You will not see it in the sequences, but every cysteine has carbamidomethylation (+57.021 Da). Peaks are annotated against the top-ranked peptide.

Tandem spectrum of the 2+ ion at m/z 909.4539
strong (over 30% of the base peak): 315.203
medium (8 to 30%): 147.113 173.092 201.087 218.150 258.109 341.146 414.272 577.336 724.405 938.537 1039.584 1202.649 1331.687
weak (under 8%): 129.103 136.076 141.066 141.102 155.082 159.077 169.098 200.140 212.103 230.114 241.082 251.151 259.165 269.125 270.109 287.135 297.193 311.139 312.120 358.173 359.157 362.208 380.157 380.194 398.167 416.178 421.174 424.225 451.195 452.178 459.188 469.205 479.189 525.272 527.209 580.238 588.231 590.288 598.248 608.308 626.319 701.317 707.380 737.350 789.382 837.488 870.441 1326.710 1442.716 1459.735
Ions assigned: y(1)+ at 147.113, y(2)+ at 218.150, y(3)+ at 315.203, y(4)+ at 414.272, y(5)+ at 577.336, y(6)+ at 724.405, y(7)+ at 837.488, y(8)+ at 938.537, y(9)+ at 1039.584, y(10)+ at 1202.649, y(11)+ at 1331.687, b(2)+ at 201.087, b(3)+ at 258.109, b(4)+ at 359.157, y(1)-H2O+ at 129.103, y(2)-H2O+ at 200.140, y(3)-H2O+ at 297.193, y(6)-NH3+ at 707.380, y(12)-NH3+ at 1442.716, b(4)-H2O+ at 341.146, b(5)-H2O+ at 469.205, b(6)-H2O+ at 598.248, a(2)+ at 173.092, a(3)+ at 230.114, int(GT-H2O) at 141.066, int(PA-CO) at 141.102, int(GT) at 159.077, int(PA) at 169.098, int(GTQ-H2O) at 269.125, int(GTQ) at 287.135, int(FY) at 311.139, int(TLF) at 362.208, int(EGTQ) at 416.178, int(QEY) at 421.174, int(LFY) at 424.225, int(TLFY) at 525.272, imm(Y) at 136.076
Best match: AEGTQEYTTLFYVPAK, 99%
Chemical formula: C84H124N18O27 | Share of listed intensity explained: 80% | Cleavages seen: 14 of 15 | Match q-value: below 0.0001 | Protein match: Chaperone protein HtpG (htpG, A0AAE6M825) | Residues: 280-295 | Neutral mass: 1816.893 Da | Order not shown by the fragments: A1-E2

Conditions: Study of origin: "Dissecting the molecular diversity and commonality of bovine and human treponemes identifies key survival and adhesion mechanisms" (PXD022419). The sample: organism: Treponema phagedenis; material: cell pellet. Cleavage enzyme: trypsin. The peptides were measured on Q Exactive.